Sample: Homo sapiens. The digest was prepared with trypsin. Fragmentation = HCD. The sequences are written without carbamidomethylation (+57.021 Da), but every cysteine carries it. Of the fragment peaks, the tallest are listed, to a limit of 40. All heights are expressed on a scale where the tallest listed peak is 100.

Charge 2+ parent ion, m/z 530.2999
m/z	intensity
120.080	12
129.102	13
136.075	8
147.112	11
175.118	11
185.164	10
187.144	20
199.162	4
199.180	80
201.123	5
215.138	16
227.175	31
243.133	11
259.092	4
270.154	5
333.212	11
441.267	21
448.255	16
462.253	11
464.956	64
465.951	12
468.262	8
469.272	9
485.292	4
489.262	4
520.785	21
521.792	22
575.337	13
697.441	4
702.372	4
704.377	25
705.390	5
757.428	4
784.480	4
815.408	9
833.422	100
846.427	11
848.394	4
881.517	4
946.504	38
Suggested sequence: ILEEIESVK - 99%
Measured neutral mass: 1058.585 Da
Fragment ions:
120.080	12	none
129.102	13	y1-H2O
136.075	8	none
147.112	11	y1
175.118	11	none
185.164	10	none
187.144	20	none
199.162	4	none
199.180	80	a2
201.123	5	none
215.138	16	int. LE-CO
227.175	31	b2
243.133	11	int. LE
259.092	4	int. EE
270.154	5	none
333.212	11	y3
441.267	21	none
448.255	16	none
462.253	11	y4
464.956	64	none
465.951	12	none
468.262	8	none
469.272	9	none
485.292	4	none
489.262	4	none
520.785	21	none
521.792	22	none
575.337	13	y5
697.441	4	none
702.372	4	none
704.377	25	y6
705.390	5	none
757.428	4	none
784.480	4	none
815.408	9	y7-H2O
833.422	100	y7
846.427	11	none
848.394	4	none
881.517	4	none
946.504	38	y8